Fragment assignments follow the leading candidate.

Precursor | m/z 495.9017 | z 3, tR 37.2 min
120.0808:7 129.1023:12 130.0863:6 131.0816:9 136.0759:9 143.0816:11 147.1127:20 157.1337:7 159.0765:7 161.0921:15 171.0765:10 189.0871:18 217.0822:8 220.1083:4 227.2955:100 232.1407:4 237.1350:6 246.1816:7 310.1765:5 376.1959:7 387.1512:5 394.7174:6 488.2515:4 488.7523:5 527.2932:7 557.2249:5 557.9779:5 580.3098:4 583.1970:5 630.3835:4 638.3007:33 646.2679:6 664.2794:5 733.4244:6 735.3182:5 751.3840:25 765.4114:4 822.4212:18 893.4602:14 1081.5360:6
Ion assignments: 129.10 -> y1-H2O, 130.09 -> y1-NH3, 143.08 -> AA internal, 147.11 -> y1, 161.09 -> a2, 171.08 -> b2-H2O, 189.09 -> b2, 217.08 -> SE internal, 246.18 -> y2, 376.20 -> y6++, 387.15 -> b4-H2O, 488.75 -> y9-H2O++, 638.30 -> y5, 646.27 -> b7-H2O, 664.28 -> b7, 735.32 -> b8, 751.38 -> y6, 822.42 -> y7, 893.46 -> y8, 1081.54 -> y10
ID: STSESTAALGC(cys)LVK (strong)
Mods: cysteinylation on C11 | Theoretical neutral mass: 1484.6851 Da | Precursor mass error: -1.2 ppm | Matched intensity: 53% | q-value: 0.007

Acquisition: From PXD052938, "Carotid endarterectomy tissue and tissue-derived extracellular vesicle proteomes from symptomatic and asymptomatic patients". Sample source (organism): Homo sapiens. Protease: trypsin. Acquired on Orbitrap Exploris 480 with HCD.